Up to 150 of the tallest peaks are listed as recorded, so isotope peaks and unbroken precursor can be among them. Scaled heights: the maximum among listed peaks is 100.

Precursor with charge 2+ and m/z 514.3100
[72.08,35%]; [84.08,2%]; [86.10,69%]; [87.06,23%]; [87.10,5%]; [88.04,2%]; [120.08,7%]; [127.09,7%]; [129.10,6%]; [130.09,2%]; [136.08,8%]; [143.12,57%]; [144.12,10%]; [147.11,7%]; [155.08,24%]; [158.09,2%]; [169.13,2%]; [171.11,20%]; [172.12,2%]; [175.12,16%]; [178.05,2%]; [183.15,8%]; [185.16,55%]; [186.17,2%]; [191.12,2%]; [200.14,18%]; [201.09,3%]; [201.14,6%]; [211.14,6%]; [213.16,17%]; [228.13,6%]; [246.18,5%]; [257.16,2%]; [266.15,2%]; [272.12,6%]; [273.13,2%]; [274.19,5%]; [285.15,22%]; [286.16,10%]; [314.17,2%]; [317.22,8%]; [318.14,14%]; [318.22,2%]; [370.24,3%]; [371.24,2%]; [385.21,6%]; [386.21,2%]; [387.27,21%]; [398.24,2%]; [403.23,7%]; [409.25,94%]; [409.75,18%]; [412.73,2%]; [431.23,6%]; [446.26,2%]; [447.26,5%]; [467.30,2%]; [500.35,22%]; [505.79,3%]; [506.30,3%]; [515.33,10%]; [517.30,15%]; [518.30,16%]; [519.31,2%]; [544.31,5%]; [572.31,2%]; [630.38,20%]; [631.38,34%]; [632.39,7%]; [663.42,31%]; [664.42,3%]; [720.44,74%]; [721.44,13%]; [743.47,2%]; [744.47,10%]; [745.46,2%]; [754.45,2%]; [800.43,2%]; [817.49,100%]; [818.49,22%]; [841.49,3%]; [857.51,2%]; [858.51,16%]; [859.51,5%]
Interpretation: GLNILAEAVK
Assignment confidence: confident
Modifications: none
Molecular formula: C46H82N12O14
Cleavages seen: 8 of 9
Source protein: Chaperonin GroEL (groEL, A0A9R0UDX7)
Position in protein: 18-27
Measured neutral mass: 1026.605 Da
Explained peaks: 147.11 -> y1, 246.18 -> y2, 317.22 -> y3, 446.26 -> y4, 517.30 -> y5, 630.38 -> y6, 743.47 -> y7, 857.51 -> y8, 171.11 -> b2, 285.15 -> b3, 398.24 -> b4, 129.10 -> y1-18, 130.09 -> y1-17, 143.12 -> a2, 257.16 -> a3, 370.24 -> a4, 272.12 -> internal-AEA, 314.17 -> internal-LAE, 385.21 -> internal-LAEA, 72.08 -> immonium V, 84.08 -> immonium K-17, 86.10 -> immonium L/I, 87.06 -> immonium N, 87.10 -> immonium L/I isotope, 144.12 -> a2 isotope, 172.12 -> b2 isotope, 273.13 -> internal-AEA isotope, 286.16 -> b3 isotope, 318.22 -> y3 isotope, 371.24 -> a4 isotope, 386.21 -> internal-LAEA isotope

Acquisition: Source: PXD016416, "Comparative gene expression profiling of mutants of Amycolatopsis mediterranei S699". Sample from Amycolatopsis mediterranei S699. Conditions of this sample: material: cells. The proteins underwent trypsin digestion. Measured on Q Exactive.